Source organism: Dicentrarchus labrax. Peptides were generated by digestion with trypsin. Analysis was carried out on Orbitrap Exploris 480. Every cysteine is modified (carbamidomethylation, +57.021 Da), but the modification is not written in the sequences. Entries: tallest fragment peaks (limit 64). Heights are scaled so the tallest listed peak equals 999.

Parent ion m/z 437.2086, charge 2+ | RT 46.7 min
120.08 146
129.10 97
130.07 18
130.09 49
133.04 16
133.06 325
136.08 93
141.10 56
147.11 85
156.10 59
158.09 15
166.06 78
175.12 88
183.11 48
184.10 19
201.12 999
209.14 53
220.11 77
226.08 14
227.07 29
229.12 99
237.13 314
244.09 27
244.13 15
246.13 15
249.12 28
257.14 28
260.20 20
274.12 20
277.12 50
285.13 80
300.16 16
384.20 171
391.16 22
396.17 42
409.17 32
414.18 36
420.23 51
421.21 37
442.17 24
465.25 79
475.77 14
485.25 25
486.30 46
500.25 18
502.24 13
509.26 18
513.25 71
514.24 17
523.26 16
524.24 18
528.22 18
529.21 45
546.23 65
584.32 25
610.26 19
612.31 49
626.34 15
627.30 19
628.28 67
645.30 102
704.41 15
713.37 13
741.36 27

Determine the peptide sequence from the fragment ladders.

The 2+ precursor at m/z 437.2086 corresponds to a neutral mass of 872.403 Da.

y series, reading in from the C-terminus, initial value water plus a proton (19.018):
y1 133.06: +114.04 = N
y3 409.17: +276.11 = a gap that could be E + F
y4 546.23: +137.06 = H
y5 645.30: +99.07 = V
What is left from the last y ion to MH+: 228.11 = a gap that could be D + L/I, or E + V, or M + P

Here is the b series, read from the N-terminus and starting from a proton (1.007):
b2 229.12: +228.11 = a gap that could be D + L/I, or E + V, or M + P
b4 465.25: +236.13 = a gap that could be H + V
b5 612.31: +147.06 = F
b6 741.36: +129.05 = E
What is left from the last b ion to MH+ less water: 114.04 = N

Combined: [228.11 Da]VHFEN. These steps give only the mass of each gap.

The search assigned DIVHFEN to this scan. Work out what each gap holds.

228.11 = DI (calculated 228.111)
Whole peptide: calculated 872.403 Da, measured 872.403.

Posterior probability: 95%
Fragment matches: 201.12 (a2) | 133.06 (y1) | 237.13 (int VH) | 384.20 (int VHF) | 120.08 (immonium F) | 645.30 (y5) | 229.12 (b2) | 285.13 (int HF) | 465.25 (b4) | 513.25 (int VHFE) | 628.28 (y5-NH3) | 546.23 (y4) | 209.14 (int VH-CO) | 277.12 (int FE) | 612.31 (b5) | 529.21 (y4-NH3) | 396.17 (int HFE-H2O) | 414.18 (int HFE) | 409.17 (y3) | 257.14 (int HF-CO) | 249.12 (int FE-CO) | 741.36 (b6) | 244.09 (y2-H2O) | 584.32 (a5) | 391.16 (y3-H2O) | 627.30 (y5-H2O) | 528.22 (y4-H2O)